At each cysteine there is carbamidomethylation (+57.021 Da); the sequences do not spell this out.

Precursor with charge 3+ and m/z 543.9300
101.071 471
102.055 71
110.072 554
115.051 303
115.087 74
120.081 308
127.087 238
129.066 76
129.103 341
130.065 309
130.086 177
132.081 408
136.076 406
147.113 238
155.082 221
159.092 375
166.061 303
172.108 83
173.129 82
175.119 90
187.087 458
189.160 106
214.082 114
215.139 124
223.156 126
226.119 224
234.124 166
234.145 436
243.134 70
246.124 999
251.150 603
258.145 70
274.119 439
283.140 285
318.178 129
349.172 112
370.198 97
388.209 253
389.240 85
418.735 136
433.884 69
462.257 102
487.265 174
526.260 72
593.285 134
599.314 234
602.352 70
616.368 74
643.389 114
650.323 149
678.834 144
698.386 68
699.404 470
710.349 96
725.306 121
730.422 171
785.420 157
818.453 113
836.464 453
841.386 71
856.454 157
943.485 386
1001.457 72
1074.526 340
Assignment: SWGPQMSASVHLDSK
Confidence: confident, 99%
Modified residues: none; Elemental formula: C70H108N20O23S; Calculated mass: 1628.7617 Da; Share of listed intensity explained: 45%; Protein match: Apolipoprotein B-100 (APOB, P04114); Species: Homo sapiens; Measured neutral mass: 1628.768 Da; Stretches of unproven order: S1-W2, P4-Q5
Ion assignments:
147.113  y1
234.145  y2
349.172  y3
462.257  y4
599.314  y5
698.386  y6
785.420  y7
856.454  y8
943.485  y9
1074.526  y10
650.323  y12²⁺
433.884  y12³⁺
678.834  y13²⁺
274.119  b2
129.103  y1-H2O
130.086  y1-NH3
593.285  y11-NH3²⁺
246.124  a2
258.145  int. ASV
283.140  int. GPQ
101.071  imm Q
110.072  imm H
159.092  imm W

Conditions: Species of origin: Homo sapiens. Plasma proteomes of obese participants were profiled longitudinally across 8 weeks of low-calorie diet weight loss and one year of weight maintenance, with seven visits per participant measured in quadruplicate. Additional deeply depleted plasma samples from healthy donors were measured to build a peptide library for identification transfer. Sample details: material: blood plasma. Frag. method: HCD.